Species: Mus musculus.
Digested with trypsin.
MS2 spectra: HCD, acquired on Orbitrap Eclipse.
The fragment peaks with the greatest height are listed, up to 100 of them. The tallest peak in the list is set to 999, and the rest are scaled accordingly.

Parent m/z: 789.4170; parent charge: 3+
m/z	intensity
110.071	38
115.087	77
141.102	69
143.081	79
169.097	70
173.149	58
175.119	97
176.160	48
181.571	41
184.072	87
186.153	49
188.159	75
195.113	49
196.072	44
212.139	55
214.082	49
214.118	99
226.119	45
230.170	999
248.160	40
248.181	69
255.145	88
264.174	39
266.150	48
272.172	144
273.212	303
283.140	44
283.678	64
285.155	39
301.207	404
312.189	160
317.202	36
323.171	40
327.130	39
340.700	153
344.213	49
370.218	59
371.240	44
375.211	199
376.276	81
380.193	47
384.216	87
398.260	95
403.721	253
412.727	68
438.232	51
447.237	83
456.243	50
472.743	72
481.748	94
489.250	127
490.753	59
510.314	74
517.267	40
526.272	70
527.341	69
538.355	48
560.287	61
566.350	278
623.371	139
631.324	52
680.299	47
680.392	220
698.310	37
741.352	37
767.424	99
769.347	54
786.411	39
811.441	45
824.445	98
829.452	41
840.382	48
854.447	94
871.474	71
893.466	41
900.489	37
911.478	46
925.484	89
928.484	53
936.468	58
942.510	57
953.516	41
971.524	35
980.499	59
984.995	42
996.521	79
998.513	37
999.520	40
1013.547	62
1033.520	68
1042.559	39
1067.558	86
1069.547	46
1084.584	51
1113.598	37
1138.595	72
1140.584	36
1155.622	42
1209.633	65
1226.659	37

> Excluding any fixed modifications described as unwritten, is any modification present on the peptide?
Yes - a TMT 6/10/11-plex tag on the N-terminus.

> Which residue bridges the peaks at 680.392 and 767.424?
Here the gap is 87.032, a match for serine (S) with its residue mass of 87.032.

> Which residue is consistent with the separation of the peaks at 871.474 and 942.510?
Measured gap 71.036 versus residue mass 71.037: a match to alanine (A).

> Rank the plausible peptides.
(tmt)-APPAGGSGSSAAAAAAAGGTEVRPR
Match confidence: 99%
Alternative assignments: n/a

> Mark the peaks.
int AA-28 115.09, int PA-28 141.10, int AA 143.08, int PA 169.10, y_1 175.12, int PP 195.11, int AAA 214.12, int PAG 226.12, tag ion 230.17, y_2-17 255.15, y_4^2+ 264.17, int PPA 266.15, y_2 272.17, a_1 273.21, int PAGG 283.14, int AAAA 285.16, b_1 301.21, int PPAG 323.17, y_6-18^2+ 370.22, int PPAGG 380.19, b_2 398.26, y_4-17 510.31, y_4 527.34, a_4 538.36, b_4 566.35, b_5 623.37, b_6 680.39, b_7 767.42, b_8 824.45, y_8-17 854.45, y_8 871.47, b_9-18 893.47, b_9 911.48, y_9-17 925.48, y_22^2+ 936.47, y_9 942.51, b_10-18 980.50, y_23^2+ 985.00, y_10-17 996.52, b_10 998.51, b_10 13C 999.52, y_10 1013.55, y_24^2+ 1033.52, y_11-17 1067.56, b_11 1069.55, y_11 1084.58, y_12-17 1138.60, b_12 1140.58, y_12 1155.62, y_13-17 1209.63, y_13 1226.66

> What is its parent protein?
Adenylate cyclase type 5 (Adcy5, P84309), residues 131 to 155.